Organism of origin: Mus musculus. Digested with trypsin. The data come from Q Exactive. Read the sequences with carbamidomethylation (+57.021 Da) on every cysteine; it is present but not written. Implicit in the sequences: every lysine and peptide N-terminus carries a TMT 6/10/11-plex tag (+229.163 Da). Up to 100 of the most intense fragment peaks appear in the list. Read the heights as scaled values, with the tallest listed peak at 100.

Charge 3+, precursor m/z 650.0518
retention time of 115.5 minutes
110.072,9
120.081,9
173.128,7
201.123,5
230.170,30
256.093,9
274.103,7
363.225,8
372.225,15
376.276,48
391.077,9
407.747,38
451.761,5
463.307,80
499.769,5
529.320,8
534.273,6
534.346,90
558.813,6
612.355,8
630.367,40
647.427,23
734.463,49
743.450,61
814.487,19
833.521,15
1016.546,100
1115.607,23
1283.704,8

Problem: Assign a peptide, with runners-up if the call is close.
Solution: GLETIASDVVSLASK (99%)

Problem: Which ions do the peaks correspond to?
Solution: 173.128 is int. SL-CO | 201.123 is int. SL | 230.170 is tag ion | 256.093 is int. ASD-H2O | 274.103 is int. ASD | 376.276 is y1 | 463.307 is y2 | 529.320 is b3 | 534.346 is y3 | 612.355 is b4-H2O | 630.367 is b4 | 647.427 is y4 | 734.463 is y5 | 743.450 is b5 | 814.487 is b6 | 833.521 is y6 | 1016.546 is b8 | 1115.607 is b9 | 1283.704 is b11-H2O

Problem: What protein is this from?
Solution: Dihydrolipoyllysine-residue acetyltransferase component of pyruvate dehydrogenase complex, mitochondrial (Dlat, Q8BMF4), residues 528 to 542.

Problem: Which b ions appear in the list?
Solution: b3, b4, b5, b6, b8 and b9.

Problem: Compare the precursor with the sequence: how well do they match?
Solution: The calculated m/z comes out at 650.0504, for an error of +2.1 ppm.